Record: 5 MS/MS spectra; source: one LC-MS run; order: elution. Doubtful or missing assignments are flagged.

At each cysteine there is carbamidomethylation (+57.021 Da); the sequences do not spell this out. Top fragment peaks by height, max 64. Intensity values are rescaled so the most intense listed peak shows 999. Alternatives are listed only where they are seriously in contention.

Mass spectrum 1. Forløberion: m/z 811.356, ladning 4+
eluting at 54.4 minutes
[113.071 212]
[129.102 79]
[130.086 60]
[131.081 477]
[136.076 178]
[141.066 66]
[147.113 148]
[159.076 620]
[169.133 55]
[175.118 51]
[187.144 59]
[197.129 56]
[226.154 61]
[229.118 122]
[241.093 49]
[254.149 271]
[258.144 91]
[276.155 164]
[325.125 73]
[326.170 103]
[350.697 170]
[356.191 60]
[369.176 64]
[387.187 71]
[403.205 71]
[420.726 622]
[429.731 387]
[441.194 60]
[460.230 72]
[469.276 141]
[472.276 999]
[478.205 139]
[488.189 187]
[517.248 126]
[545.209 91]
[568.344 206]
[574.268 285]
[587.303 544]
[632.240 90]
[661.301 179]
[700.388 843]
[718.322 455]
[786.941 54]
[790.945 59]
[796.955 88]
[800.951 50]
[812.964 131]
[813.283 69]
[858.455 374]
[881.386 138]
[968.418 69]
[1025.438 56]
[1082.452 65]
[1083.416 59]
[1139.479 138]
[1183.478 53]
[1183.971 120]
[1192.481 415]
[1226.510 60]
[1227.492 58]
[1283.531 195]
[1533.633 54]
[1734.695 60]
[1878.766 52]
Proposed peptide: [Acetyl]-TTISGGGSRGGGGGGYGSGGSSYGSGGGSYGSGGGGGGGR
How sure: high
Explained peaks: [(136.08, "imm. Y"), (175.12, "y(1)"), (258.14, "internal ISG"), (403.21, "y(5)"), (441.19, "y(11)(2+)"), (460.23, "y(6)"), (517.25, "y(7)"), (574.27, "y(8)"), (661.30, "y(9)"), (718.32, "y(10)"), (881.39, "y(11)"), (968.42, "y(12)"), (1025.44, "y(13)"), (1082.45, "y(14)"), (1139.48, "y(15)"), (1183.48, "y(31)-18(2+)"), (1183.97, "y(31)-17(2+)"), (1192.48, "y(31)(2+)"), (1226.51, "y(16)"), (1283.53, "y(17)"), (1533.63, "y(19)"), (1734.70, "y(22)"), (1878.77, "y(24)")]

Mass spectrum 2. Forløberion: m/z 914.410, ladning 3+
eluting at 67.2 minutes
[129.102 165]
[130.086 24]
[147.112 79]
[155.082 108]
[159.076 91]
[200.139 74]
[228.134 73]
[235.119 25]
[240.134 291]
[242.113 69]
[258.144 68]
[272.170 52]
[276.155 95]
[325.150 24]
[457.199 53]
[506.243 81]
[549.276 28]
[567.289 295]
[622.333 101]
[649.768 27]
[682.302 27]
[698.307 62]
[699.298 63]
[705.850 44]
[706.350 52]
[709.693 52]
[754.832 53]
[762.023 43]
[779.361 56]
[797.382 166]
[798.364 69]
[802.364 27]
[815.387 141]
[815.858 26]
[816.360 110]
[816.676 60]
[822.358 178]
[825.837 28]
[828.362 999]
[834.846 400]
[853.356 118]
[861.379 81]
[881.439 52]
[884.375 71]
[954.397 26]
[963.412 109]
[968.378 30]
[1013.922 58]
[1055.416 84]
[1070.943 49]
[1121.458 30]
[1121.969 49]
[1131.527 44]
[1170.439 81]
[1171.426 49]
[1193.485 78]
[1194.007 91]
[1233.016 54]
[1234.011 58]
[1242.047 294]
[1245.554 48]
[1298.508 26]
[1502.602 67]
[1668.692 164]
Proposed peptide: ASVPGSTNTGTVPGSEKDSDSMETEEK with an M+1 precursor
How sure: high
Explained peaks: [(129.10, "y(1)-18"), (130.09, "y(1)-17"), (147.11, "y(1)"), (155.08, "internal PG"), (159.08, "b(2)"), (240.13, "b(3)-18"), (242.11, "internal PGS"), (258.14, "b(3)"), (276.16, "y(2)"), (457.20, "internal PGSTN"), (506.24, "y(4)"), (649.77, "y(11)(2+)"), (797.38, "b(9)-18"), (798.36, "b(9)-17"), (815.39, "b(9)"), (825.84, "y(15)-18(2+)"), (828.36, "y(24)(3+)"), (834.85, "y(15)(2+)"), (853.36, "y(7)"), (861.38, "y(25)(3+)"), (884.38, "y(16)(2+)"), (954.40, "y(18)-18(2+)"), (963.41, "y(18)(2+)"), (968.38, "y(8)"), (1013.92, "y(19)(2+)"), (1055.42, "y(9)"), (1070.94, "y(20)(2+)"), (1170.44, "y(10)"), (1233.02, "b(25)(2+)"), (1242.05, "y(24)(2+)"), (1668.69, "y(15)")]

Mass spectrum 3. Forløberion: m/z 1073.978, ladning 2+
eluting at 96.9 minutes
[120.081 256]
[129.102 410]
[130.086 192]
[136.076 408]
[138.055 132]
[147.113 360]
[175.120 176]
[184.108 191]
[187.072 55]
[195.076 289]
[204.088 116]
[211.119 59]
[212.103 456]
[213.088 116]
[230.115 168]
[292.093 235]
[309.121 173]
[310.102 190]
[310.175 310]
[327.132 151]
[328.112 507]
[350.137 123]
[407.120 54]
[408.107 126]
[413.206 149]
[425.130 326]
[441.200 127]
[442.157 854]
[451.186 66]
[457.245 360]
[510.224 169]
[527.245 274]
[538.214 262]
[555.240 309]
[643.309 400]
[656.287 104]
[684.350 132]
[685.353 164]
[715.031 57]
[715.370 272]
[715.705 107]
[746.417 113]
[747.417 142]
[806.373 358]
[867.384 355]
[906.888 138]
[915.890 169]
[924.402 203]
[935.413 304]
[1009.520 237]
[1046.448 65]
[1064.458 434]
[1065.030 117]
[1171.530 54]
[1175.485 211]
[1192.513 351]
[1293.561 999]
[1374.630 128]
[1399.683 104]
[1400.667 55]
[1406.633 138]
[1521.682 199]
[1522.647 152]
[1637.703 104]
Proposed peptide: [Acetyl]-TRNPDDITQEEYGEFYK
How sure: high
Explained peaks: [(120.08, "imm. F"), (129.10, "y(1)-18"), (130.09, "y(1)-17"), (136.08, "imm. Y"), (147.11, "y(1)"), (184.11, "internal NP-28"), (187.07, "internal GE"), (212.10, "internal NP"), (213.09, "internal PD"), (230.12, "internal TQ"), (310.18, "y(2)"), (327.13, "internal NPD"), (328.11, "internal PDD"), (350.14, "internal EYG"), (441.20, "internal PDDI"), (442.16, "internal NPDD"), (457.25, "y(3)"), (643.31, "y(5)"), (806.37, "y(6)"), (867.38, "y(14)(2+)"), (915.89, "y(15)-17(2+)"), (924.40, "y(15)(2+)"), (935.41, "y(7)"), (1046.45, "y(8)-18"), (1064.46, "y(8)"), (1175.49, "y(9)-17"), (1192.51, "y(9)"), (1293.56, "y(10)"), (1406.63, "y(11)"), (1521.68, "y(12)")]

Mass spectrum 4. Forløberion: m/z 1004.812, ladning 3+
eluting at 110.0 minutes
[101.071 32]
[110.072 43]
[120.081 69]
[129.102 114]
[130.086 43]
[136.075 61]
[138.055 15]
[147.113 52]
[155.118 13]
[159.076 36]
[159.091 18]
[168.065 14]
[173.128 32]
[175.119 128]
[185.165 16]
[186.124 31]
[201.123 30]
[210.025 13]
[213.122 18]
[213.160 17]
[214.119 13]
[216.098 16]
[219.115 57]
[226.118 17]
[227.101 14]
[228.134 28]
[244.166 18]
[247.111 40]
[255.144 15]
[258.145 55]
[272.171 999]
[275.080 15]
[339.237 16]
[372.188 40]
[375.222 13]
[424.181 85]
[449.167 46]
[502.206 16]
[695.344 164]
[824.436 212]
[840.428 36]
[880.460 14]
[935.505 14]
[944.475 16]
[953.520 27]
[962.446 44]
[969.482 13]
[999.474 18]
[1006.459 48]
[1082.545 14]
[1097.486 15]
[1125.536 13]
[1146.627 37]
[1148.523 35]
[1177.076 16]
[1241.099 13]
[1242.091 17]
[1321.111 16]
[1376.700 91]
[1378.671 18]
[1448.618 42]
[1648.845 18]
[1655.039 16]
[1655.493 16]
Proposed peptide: TGVNCETSCVQ[Deamidated]QPPCFPLKIPPNDPR
How sure: low
Alternatives: TGVNCETSCVQQ[Deamidated]PPCFPLKIPPNDPR - low; TGVNCETSCVQQPPCFPLKIPPNDPR with an M+1 precursor - very low
Explained peaks for the first candidate: [(101.07, "imm. Q"), (120.08, "imm. F"), (159.08, "b(2)"), (175.12, "y(1)"), (186.12, "internal VN-28"), (214.12, "internal VN"), (226.12, "internal QP"), (255.14, "y(2)-17"), (258.15, "b(3)"), (272.17, "y(2)"), (275.08, "internal NC"), (339.24, "internal PLK"), (372.19, "b(4)"), (424.18, "internal PPND"), (695.34, "y(6)"), (824.44, "y(14)(2+)"), (944.48, "y(16)-17(2+)"), (1082.55, "y(18)(2+)"), (1241.10, "y(21)(2+)"), (1321.11, "y(22)(2+)")]

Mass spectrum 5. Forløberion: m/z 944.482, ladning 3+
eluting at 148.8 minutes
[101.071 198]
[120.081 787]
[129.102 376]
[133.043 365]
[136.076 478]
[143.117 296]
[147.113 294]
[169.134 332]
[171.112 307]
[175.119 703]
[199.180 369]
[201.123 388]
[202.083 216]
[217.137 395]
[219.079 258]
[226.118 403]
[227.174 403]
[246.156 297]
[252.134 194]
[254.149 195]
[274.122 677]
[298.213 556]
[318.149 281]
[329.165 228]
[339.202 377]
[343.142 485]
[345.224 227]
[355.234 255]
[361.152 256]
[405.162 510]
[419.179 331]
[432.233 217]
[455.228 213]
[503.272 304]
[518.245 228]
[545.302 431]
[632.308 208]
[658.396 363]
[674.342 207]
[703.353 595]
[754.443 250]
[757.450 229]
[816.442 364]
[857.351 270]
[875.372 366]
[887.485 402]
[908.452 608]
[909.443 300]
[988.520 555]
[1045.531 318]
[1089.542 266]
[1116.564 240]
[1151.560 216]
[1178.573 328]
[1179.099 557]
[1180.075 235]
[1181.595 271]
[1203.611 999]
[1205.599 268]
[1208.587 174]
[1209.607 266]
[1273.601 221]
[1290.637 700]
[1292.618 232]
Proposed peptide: [Acetyl]-GGDLAKVQRAVCMLSNTTAIAEAWAR
How sure: high
Explained peaks: [(101.07, "imm. Q"), (133.04, "imm. C(cam)"), (175.12, "y(1)"), (246.16, "y(2)"), (405.16, "internal CML"), (432.23, "y(3)"), (503.27, "y(4)"), (632.31, "y(5)"), (703.35, "y(6)"), (816.44, "y(7)"), (887.49, "y(8)"), (988.52, "y(9)"), (1203.61, "y(11)"), (1273.60, "y(12)-17"), (1290.64, "y(12)")]

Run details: The sample derives from Homo sapiens. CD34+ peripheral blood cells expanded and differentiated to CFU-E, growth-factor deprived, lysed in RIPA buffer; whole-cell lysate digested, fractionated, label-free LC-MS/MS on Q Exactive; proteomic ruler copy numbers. The sample: strain: primary erythroid progenitor (CFU-E) cells; material: whole cell lysate; clinical group: healthy donor; treatment: unstimulated, growth factor deprived; method: label-free LC-MS/MS, Q Exactive. The data were collected using HCD fragmentation.